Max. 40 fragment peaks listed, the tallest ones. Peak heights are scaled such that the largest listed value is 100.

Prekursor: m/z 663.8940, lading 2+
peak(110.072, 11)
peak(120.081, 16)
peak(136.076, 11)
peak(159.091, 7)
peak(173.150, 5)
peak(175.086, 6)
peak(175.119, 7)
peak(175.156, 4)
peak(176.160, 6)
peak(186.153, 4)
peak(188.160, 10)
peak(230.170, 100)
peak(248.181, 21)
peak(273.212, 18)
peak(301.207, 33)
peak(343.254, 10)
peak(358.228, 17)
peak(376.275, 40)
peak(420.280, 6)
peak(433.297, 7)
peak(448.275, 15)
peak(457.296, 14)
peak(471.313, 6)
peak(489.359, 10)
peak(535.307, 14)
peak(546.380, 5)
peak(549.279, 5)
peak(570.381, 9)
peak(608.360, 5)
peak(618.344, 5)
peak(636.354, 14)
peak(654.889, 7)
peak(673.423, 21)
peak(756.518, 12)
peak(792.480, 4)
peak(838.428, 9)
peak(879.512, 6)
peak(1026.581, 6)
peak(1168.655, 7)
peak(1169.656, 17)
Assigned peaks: 376.28: y(1), 489.36: y(2), 792.48: y(4), 879.51: y(5), 1026.58: y(6), 301.21: b(1), 448.28: b(2), 535.31: b(3), 636.35: b(4), 838.43: b(5), 673.42: y(3)-H2O, 618.34: b(4)-H2O, 273.21: a(1), 420.28: a(2), 608.36: a(4), 654.89: p-H2O(2+), 120.08: F immonium, 159.09: W immonium, 230.17: whole tag
Peptide call: [+229.1629]-AFSTW[+15.9949]LK[+229.1629] [strong, 90%]
Modifications: a TMT 6/10/11-plex tag on the N-terminus, oxidation on W5 and a TMT 6/10/11-plex tag on K7
Molecular formula: C58[13C]8H101N11[15N]2O15
Calculated mass: 1325.7749 Da
Precursor error: -1.1 ppm
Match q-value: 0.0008
From protein: Moesin (Msn, P26041)
Location: 54-60
Neutral mass: 1325.773 Da

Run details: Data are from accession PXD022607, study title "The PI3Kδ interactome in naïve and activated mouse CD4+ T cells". This one is from Mus musculus. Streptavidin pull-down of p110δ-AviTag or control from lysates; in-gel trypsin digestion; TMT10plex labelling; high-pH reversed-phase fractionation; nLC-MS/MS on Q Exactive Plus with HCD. The proteins had been digested by trypsin. Acquisition details: instrument Q Exactive Plus, fragmentation HCD.